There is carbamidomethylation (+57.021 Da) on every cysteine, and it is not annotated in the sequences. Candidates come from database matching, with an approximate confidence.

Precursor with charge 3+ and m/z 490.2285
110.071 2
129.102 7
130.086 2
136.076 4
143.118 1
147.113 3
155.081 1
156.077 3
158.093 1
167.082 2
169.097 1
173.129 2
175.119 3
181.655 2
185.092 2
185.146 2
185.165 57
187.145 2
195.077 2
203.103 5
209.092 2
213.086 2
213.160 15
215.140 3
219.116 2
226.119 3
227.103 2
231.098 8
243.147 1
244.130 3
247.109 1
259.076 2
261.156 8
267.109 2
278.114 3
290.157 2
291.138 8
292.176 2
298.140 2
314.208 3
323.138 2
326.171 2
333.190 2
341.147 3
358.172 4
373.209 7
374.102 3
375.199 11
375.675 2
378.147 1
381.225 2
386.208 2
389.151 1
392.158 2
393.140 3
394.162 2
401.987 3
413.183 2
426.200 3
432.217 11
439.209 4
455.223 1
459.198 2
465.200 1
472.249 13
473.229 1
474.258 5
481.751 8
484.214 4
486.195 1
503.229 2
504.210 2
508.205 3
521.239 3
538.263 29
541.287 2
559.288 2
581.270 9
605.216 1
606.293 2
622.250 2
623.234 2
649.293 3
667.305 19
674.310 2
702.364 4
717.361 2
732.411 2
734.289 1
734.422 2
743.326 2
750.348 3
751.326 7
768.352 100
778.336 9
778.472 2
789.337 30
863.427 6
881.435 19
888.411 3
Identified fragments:
m/z 156.08: y1
m/z 413.18: y3
m/z 484.21: y4
m/z 581.27: y5
m/z 291.14: y5++
m/z 472.25: b4
m/z 559.29: b5
m/z 674.31: b6
m/z 789.34: b7
m/z 888.41: b8
m/z 267.11: y2-NH3
m/z 778.34: y7-NH3
m/z 455.22: b4-NH3
m/z 110.07: imm H
Likeliest peptide: SREVSDDVPAEQH
Chance of being right: 99%
Alternative assignments: none in contention
Modified residues: none; Chemical formula: C59H93N19O25; Theoretical neutral mass: 1467.6590 Da; Explained intensity: 16%; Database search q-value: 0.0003; Source protein: 3-ketosteroid-9-alpha-monooxygenase, oxygenase component (kshA, P71875); Neutral mass: 1467.664 Da
Probable second peptide in the scan: VLTEYNNK, charge 2, m/z 490.76; its peaks: y1 147.11, b2 213.16, y2 261.16, b3 314.21, y3 375.20, y4 538.26, y5 667.31, y6 768.35, y7 881.44

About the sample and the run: Species of origin: Mycobacterium tuberculosis H37Rv. Digestion was done with trypsin. MS/MS acquired on Orbitrap Eclipse.